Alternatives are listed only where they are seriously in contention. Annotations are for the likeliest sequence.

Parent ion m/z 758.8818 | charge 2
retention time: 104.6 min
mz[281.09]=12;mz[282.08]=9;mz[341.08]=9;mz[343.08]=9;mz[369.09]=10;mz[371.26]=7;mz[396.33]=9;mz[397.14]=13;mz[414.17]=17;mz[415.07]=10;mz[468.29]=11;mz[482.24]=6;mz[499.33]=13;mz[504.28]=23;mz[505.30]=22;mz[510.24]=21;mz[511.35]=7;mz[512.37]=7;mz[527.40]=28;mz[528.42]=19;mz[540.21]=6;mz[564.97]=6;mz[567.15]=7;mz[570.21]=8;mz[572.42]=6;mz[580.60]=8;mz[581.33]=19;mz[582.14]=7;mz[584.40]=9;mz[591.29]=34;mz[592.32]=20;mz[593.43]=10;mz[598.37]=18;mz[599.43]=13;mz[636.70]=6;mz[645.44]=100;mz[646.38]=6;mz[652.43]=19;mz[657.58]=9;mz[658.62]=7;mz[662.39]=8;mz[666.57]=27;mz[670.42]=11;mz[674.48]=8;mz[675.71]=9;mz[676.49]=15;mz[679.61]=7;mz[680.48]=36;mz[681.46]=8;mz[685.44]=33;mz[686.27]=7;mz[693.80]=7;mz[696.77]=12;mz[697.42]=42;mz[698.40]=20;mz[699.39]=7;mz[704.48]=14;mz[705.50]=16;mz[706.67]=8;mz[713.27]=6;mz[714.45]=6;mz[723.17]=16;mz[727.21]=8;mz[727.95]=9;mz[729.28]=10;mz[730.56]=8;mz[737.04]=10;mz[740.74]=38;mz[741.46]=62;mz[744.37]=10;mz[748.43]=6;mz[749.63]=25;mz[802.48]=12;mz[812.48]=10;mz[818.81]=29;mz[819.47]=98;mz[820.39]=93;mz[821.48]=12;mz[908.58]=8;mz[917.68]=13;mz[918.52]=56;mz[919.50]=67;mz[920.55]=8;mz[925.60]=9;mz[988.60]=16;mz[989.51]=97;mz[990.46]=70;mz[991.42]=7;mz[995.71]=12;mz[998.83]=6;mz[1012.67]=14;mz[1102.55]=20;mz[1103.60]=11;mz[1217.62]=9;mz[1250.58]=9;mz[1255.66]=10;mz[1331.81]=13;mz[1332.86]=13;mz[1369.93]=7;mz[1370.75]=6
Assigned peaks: 505.30 -> y4; 592.32 -> y5; 705.50 -> y6; 819.47 -> y7; 918.52 -> y8; 989.51 -> y9; 1102.55 -> y10; 1217.62 -> y11; 812.48 -> b8; 925.60 -> b9; 1012.67 -> b10; 1255.66 -> b12; 714.45 -> y13-H2O²⁺; 397.14 -> b4-H2O; 510.24 -> b5-H2O; 581.33 -> b6-H2O; 680.48 -> b7-H2O; 908.58 -> b9-NH3; 670.42 -> a7; 582.14 -> b6-H2O M+1; 593.43 -> y5 M+1; 681.46 -> b7-H2O M+1; 706.67 -> y6 M+1; 990.46 -> y9 M+1; 1103.60 -> y10 M+1
What it could be: {"AIDN[+0.9840]LAVNLSNEN[+0.9840]K": "moderate", "AIDNLAVN[+0.9840]LSNEN[+0.9840]K": "very low", "AIDN[+0.9840]LAVNLSN[+0.9840]ENK": "very low", "AIDNLAVN[+0.9840]LSNENK picked at isotope +1": "very low"}
Precursor neutral mass: 1515.749 Da

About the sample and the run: For digestion, trypsin was used. The technique used to fragment the peptides was CID. The fragment scans are low resolution (about ±0.5 m/z).